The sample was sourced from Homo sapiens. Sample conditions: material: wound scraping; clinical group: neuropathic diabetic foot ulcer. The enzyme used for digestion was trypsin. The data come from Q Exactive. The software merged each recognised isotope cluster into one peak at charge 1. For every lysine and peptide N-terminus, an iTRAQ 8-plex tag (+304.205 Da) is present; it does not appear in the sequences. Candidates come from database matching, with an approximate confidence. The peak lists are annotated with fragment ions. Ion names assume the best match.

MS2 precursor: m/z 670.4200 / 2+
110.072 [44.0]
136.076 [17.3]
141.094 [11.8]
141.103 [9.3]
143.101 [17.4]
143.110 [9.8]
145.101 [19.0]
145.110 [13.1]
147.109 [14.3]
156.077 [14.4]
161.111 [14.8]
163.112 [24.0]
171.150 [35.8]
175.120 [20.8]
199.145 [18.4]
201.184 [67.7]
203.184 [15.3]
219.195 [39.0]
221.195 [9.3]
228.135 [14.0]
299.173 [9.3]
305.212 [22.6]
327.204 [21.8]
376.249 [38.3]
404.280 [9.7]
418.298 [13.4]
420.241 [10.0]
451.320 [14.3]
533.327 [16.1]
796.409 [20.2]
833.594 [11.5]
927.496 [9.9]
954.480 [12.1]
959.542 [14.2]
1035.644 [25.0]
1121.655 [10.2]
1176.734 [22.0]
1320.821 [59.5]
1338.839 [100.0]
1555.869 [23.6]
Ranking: no reliable match
Neutral mass: 1338.825 Da